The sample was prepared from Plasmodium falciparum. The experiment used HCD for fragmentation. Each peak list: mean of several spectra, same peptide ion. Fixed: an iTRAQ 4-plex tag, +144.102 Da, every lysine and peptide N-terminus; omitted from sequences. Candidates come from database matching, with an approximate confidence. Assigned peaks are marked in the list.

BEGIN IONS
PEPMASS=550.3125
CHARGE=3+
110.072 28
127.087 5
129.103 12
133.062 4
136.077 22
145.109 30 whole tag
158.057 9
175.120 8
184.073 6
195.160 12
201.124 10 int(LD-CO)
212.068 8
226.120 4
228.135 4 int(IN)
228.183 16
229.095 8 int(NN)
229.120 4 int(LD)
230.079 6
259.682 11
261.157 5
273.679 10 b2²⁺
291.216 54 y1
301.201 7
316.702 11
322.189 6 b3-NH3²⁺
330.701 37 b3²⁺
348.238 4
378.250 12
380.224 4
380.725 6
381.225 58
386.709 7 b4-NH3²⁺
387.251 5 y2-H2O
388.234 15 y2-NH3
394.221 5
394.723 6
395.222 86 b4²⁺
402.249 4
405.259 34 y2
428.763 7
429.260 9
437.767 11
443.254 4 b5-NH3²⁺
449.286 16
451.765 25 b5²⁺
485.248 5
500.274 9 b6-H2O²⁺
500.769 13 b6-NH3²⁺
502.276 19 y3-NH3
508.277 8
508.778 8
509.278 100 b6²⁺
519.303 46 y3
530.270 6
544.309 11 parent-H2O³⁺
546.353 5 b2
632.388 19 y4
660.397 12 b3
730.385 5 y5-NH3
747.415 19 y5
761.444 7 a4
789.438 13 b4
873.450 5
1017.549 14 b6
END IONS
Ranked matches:
1. KENELDINNK [99%]
Modifications: only the fixed ones | Formula: C62[13C]9H121N18[15N]3O23 | Calculated mass: 1647.9157 Da | Explained intensity: 65% | Bond coverage: 8 of 9 | Order not shown by the fragments: K1-E2